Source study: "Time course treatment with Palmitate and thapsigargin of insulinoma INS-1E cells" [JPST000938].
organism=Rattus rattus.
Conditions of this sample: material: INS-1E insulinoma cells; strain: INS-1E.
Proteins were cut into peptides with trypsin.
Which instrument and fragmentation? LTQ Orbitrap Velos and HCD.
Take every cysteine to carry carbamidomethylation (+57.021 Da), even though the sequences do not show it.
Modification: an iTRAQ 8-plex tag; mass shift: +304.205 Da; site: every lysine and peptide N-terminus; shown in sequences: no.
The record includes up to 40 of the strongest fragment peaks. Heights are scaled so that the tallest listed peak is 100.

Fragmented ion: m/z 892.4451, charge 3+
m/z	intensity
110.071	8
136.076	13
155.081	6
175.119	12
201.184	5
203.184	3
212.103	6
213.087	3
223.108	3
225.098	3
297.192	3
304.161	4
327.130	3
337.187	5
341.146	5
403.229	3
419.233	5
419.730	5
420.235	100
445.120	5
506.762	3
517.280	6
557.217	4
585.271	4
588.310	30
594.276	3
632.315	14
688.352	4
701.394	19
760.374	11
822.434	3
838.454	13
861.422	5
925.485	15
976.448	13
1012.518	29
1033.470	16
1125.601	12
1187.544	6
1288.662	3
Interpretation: DPDQTDGPGLSYLSSHIANVER (secure)
Mods: only the fixed ones
Theoretical neutral mass: 2674.3141 Da
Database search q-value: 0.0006
Neutral mass: 2674.313 Da
Peak labels: 110.071 [imm. H], 136.076 [imm. Y], 155.081 [internal-GP], 175.119 [y1], 212.103 [internal-GPG], 213.087 [internal-PD], 225.098 [internal-SH], 304.161 [y2], 327.130 [internal-DGPG], 341.146 [internal-PDQ], 403.229 [y3], 419.730 [y7++], 420.235 [b1], 506.762 [y9++], 557.217 [internal-PDQTD], 588.310 [y5], 632.315 [b3], 688.352 [y12++], 701.394 [y6], 760.374 [b4], 838.454 [y7], 861.422 [b5], 925.485 [y8], 976.448 [b6], 1012.518 [y9], 1033.470 [b7], 1125.601 [y10], 1187.544 [b9], 1288.662 [y11]